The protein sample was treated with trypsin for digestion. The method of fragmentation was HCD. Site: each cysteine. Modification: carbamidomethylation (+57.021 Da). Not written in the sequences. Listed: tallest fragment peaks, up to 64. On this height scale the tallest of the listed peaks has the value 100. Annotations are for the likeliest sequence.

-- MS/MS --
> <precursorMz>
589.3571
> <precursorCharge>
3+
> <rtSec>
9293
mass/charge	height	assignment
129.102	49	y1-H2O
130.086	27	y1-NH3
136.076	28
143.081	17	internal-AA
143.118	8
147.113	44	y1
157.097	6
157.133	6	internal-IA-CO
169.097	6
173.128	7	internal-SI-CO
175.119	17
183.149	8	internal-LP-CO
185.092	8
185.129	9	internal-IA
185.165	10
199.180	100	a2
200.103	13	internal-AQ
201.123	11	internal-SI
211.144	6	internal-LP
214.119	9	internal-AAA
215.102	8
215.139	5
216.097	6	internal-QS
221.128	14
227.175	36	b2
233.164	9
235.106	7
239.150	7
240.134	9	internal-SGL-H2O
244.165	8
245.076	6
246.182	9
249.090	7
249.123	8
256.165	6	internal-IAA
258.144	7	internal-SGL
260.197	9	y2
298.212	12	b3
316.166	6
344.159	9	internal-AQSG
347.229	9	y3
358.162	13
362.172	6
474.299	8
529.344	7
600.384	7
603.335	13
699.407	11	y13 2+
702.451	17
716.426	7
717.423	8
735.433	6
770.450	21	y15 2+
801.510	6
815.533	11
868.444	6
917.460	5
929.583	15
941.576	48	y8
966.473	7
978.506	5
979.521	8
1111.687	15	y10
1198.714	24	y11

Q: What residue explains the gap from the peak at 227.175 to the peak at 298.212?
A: The two peaks differ by 71.037; this matches alanine (A), residue mass 71.037.

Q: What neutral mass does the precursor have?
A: The calculation (m/z − 1.00728) × 3 returns 1765.049 Da.

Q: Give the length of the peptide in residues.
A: The peptide has 17 residues.

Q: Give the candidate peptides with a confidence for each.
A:
- LIAAAQSGLPVRIESIK (prob. 0.99)

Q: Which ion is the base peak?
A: The ion a2 gives the peak at m/z 199.180; it corresponds to the first 2 residues (LI), charge 1+, minus CO.

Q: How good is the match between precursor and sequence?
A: The deviation from the calculated m/z of 589.3560 is +1.9 ppm.

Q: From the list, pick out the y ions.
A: y1, y2, y3, y8, y10, y11, y13 and y15.